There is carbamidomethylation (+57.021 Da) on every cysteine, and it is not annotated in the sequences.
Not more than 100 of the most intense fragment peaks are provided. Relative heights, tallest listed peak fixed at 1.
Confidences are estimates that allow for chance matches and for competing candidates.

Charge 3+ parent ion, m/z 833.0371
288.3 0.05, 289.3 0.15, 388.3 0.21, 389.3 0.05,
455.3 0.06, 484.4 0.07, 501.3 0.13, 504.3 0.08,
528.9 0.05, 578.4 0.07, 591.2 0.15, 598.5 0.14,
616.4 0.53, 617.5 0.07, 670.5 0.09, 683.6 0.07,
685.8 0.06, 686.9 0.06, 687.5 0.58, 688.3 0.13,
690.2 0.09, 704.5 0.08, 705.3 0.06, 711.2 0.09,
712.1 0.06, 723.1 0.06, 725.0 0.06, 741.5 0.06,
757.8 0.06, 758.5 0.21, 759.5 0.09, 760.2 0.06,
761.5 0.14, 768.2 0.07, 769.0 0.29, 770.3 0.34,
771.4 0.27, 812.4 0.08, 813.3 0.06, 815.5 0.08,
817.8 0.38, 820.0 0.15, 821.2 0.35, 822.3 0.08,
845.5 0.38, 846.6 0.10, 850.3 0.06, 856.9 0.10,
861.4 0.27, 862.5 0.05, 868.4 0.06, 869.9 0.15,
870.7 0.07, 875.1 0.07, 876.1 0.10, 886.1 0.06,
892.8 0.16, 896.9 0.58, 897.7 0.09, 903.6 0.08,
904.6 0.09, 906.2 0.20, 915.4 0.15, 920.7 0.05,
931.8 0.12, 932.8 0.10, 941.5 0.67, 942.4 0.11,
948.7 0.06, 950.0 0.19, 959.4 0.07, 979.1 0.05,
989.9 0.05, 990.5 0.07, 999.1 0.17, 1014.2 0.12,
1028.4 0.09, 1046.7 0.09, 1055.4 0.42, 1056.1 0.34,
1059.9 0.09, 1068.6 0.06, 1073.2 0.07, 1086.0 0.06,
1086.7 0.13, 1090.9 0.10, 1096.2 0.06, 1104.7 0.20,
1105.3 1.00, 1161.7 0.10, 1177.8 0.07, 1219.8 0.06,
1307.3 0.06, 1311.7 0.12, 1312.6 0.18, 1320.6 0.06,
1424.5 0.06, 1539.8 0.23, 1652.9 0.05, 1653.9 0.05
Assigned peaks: 289.3 = y2 +NR; 388.3 = y3 +V; 501.3 = y4 +I; 616.4 = y5 +D; 687.5 = y6 +A; 758.5 = y7 +A; 845.5 = y8 +S; 876.1 = y17++; 904.6 = y18++ +G; 915.4 = b12; 1311.7 = b16; 1424.5 = b17 +L; 1539.8 = b18 +D; 770.3 = b18++; 906.2 = b21++ +ISA; 941.5 = b22++ +A; 999.1 = b23++ +D; 1055.4 = b24++ +I; 1105.3 = b25++ +V; 484.4 = y4-NH3; 670.5 = y6-NH3; 741.5 = y7-NH3; 761.5 = b18-H2O++; 817.8 = b19-H2O++; 861.4 = b20-H2O++; 856.9 = b21-H3PO4++; 896.9 = b21-H2O++; 892.8 = b22-H3PO4++; 950.0 = b23-H3PO4++; 1046.7 = b24-H2O++; 1096.2 = b25-H2O++; 389.3 = y3 M+1; 617.5 = y5 M+1; 759.5 = y7 M+1; 846.6 = y8 M+1
Shortlist:
1. GGVGGSGSMGPAGS[Phospho]GDLDISAADIVNR (prob. 0.90)
Mods: phosphorylation on S14
Calculated monoisotopic mass: 2496.0952 Da
Bond coverage: 13 of 26
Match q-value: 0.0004
Measured neutral mass: 2496.089 Da

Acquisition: Phosphopeptide-enriched digests of Chlamydomonas cells analysed by LC-MS/MS on an LTQ Orbitrap. Experimental condition: organism: Chlamydomonas reinhardtii; material: cells; genotype: tar1-1 mutant; medium: photoautotrophic, nitrogen-deficient, air with 5% CO2. The proteins had been digested by trypsin. Data acquired on LTQ Orbitrap. The fragment scans are low resolution (about ±0.5 m/z).